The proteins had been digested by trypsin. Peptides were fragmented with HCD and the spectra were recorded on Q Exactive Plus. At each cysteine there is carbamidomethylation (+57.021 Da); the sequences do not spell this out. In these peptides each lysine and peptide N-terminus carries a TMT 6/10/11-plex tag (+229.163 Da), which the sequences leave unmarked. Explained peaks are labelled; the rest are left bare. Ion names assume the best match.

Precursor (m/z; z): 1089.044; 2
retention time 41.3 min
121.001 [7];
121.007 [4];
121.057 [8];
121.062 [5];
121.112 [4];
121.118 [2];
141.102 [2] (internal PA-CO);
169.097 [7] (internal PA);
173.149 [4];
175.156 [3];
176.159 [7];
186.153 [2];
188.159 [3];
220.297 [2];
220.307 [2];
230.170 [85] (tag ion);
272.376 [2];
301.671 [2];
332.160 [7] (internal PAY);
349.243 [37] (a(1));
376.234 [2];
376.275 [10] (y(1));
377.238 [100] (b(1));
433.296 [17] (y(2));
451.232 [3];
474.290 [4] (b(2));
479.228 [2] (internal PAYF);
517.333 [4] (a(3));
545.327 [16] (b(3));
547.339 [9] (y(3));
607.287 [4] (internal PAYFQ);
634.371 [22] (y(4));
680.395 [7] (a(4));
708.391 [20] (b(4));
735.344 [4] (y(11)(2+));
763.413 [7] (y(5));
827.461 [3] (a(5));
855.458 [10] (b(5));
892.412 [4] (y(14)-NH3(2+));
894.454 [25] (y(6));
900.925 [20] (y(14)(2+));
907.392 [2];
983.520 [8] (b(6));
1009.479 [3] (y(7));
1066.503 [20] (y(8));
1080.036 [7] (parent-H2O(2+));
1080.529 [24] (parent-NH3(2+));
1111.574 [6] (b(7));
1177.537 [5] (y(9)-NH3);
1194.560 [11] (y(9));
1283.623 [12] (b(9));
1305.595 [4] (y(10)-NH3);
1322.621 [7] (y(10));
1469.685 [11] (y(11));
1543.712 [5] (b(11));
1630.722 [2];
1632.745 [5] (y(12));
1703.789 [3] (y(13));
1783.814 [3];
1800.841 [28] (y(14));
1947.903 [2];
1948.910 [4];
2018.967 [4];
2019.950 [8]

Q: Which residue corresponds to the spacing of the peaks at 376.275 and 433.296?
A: With a residue mass of 57.021, glycine (G) matches the gap of 57.021.

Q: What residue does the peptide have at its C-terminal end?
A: The residue is lysine (K).

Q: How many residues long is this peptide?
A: The peptide is 15 residues long.

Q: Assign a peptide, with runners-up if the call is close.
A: {"FPAYFQQGDMESNGK": 0.99}

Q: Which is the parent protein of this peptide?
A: Glucose-6-phosphate isomerase (pgi, A0ABX6NKC6), residues 346 to 360.

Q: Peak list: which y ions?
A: y1, y2, y3, y4, y5, y6, y7, y8, y9, y10, y11, y12, y13 and y14.

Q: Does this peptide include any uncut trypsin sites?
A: Count: 0.

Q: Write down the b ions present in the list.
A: b1, b2, b3, b4, b5, b6, b7, b9 and b11.